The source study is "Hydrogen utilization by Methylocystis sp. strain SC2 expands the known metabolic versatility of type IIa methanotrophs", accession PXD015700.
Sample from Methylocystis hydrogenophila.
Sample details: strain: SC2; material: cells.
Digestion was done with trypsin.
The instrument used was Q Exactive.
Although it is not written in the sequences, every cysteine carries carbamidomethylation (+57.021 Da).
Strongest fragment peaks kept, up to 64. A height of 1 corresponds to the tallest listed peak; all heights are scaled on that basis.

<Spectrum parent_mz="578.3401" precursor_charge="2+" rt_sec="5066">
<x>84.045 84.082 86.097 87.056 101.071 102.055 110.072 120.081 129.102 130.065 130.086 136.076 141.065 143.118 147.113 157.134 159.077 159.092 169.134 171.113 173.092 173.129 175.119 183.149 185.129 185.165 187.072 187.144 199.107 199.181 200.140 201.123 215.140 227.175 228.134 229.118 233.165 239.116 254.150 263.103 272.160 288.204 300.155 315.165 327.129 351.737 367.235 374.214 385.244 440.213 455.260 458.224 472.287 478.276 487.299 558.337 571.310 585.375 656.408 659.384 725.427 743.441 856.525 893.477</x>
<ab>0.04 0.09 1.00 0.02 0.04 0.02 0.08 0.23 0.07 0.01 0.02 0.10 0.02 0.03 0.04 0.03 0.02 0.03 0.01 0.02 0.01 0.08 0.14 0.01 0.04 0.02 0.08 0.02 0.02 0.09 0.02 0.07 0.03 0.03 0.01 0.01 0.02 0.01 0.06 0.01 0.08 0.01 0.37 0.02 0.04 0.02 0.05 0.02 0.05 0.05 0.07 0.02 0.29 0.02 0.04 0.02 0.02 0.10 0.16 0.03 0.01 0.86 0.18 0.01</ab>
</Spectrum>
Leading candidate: ADLISAIPSLR [high, 99%]
Mods: none | Formula: C51H90N14O16 | Error: -0.2 ppm | Explained intensity: 73% | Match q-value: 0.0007
Explained peaks: 86.097 = imm L/I; 157.134 = internal-AI-CO; 159.077 = a2; 173.129 = internal-IS-CO; 175.119 = y1; 185.129 = internal-AI; 187.072 = b2; 199.181 = internal-LI-CO; 201.123 = internal-IS; 227.175 = internal-LI; 229.118 = internal-DL; 272.160 = a3; 288.204 = y2; 300.155 = b3; 385.244 = internal-LISA; 455.260 = y4-NH3; 472.287 = y4; 571.310 = b6; 585.375 = y5; 656.408 = y6; 725.427 = y7-H2O; 743.441 = y7; 856.525 = y8